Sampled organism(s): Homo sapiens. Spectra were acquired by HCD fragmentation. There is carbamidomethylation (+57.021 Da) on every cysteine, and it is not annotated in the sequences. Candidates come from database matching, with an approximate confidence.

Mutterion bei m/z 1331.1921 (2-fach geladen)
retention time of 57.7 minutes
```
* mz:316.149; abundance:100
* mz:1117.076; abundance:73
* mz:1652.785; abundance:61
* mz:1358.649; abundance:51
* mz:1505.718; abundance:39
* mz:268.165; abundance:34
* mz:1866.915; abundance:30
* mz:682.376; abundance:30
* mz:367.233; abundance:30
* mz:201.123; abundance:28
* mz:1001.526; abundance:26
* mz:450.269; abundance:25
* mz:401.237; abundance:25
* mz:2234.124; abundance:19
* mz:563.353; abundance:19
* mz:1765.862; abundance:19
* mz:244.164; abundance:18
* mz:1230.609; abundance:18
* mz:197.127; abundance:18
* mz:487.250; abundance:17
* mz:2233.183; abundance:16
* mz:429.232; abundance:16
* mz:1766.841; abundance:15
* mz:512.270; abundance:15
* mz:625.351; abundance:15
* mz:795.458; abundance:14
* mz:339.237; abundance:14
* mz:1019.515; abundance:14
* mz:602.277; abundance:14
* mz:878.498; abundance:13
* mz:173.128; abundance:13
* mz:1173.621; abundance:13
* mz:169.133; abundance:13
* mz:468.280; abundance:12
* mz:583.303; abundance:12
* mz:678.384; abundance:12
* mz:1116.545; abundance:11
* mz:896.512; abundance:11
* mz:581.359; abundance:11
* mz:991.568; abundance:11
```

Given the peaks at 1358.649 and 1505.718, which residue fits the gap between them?
A gap of 147.069 fits phenylalanine (F), residue mass 147.068.

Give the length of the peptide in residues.
The peptide is 25 residues long.

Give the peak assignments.
169.133 is internal PV-CO | 173.128 is a2 | 197.127 is internal PV | 201.123 is b2 | 244.164 is y2 | 268.165 is internal PVA | 316.149 is b3 | 367.233 is internal PVAV | 401.237 is a4 | 429.232 is b4 | 468.280 is internal PVAVT | 487.250 is y4 | 581.359 is internal PVAVTI | 602.277 is y5 | 625.351 is b6 | 678.384 is b7-H2O | 795.458 is b8 | 878.498 is b9-H2O | 896.512 is b9 | 1001.526 is y9 | 1116.545 is y10 | 1117.076 is y21(2+) | 1173.621 is y22(2+) | 1358.649 is y13 | 1505.718 is y14 | 1652.785 is y15 | 1765.862 is y16 | 1866.915 is y17

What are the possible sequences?
- SLDIPVAVTIFFGANDSALKDENPK - 0.99

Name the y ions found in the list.
y2, y4, y5, y9, y10, y13, y14, y15, y16, y17, y21 and y22.

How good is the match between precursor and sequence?
Against the calculated m/z of 1331.1922, the error is 0.0 ppm.

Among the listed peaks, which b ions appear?
b2, b3, b4, b6, b8 and b9.

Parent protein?
Isoamyl acetate-hydrolyzing esterase 1 homolog (IAH1, Q2TAA2), residues 75 to 99.